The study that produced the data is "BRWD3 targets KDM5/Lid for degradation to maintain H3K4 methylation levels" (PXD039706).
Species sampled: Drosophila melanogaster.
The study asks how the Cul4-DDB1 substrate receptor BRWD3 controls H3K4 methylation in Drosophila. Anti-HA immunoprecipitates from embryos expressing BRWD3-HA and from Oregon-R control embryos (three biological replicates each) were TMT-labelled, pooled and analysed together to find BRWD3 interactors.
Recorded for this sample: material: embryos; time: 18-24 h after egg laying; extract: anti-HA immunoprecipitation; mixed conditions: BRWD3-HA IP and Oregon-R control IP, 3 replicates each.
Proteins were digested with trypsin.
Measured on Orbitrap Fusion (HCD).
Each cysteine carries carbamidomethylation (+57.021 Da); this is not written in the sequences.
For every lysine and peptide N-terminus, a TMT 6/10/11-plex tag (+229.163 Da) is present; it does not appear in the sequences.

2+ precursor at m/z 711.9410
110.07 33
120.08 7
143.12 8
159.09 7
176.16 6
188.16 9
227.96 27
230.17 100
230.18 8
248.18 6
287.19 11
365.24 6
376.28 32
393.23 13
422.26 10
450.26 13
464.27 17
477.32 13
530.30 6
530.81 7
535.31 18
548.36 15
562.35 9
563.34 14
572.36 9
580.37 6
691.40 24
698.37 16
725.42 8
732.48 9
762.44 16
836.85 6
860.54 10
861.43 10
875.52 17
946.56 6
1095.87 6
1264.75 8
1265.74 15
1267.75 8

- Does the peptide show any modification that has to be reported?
  No, nothing to report.

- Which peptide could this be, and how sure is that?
  GYLQALATK
Match confidence: 99%

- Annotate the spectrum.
  y1	376.28
y2	477.32
y3	548.36
y5	732.48
y6	860.54
b1	287.19
b2	450.26
b3	563.34
b4	691.40
b5	762.44
b6	875.52
b7	946.56
a2	422.26
whole tag	230.17

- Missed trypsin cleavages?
  None were missed.